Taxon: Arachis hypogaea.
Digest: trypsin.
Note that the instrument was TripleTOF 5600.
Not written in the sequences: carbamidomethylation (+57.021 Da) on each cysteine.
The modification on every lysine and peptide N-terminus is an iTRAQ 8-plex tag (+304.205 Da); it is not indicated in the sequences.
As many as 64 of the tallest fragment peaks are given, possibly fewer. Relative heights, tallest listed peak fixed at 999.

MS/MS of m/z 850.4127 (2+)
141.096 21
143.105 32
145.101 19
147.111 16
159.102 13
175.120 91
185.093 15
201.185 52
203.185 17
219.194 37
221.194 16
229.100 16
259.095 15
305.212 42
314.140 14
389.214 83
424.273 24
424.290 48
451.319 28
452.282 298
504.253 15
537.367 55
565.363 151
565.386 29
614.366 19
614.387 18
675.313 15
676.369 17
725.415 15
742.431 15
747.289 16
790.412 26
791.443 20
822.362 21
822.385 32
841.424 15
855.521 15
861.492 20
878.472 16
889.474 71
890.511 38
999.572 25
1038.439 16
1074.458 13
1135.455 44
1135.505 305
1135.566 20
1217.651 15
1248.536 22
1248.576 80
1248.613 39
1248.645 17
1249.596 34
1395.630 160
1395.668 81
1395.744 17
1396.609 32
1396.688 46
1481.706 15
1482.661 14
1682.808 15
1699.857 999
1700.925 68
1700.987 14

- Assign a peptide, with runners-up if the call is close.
  1. FLPSEFGNDVDR (near certain)

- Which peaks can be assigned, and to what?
  175.12 (y1 +R), 389.21 (y3 +VD), 504.25 (y4 +D), 675.31 (y6 +GN), 822.39 (y7 +F), 1038.44 (y9 +SE), 1135.51 (y10 +P), 1248.58 (y11 +L), 452.28 (b1 +F), 565.36 (b2 +L), 878.47 (b5 +PSE), 424.29 (a1), 537.37 (a2), 841.42 (prec-H2O 2+), 1699.86 (prec), 314.14 (internal PSE), 305.21 (cleaved tag), 1249.60 (y11 isotope)

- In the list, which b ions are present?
  b1, b2 and b5.

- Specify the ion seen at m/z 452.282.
  At m/z 452.282: b1, corresponding to the first residue (F), charge 1+.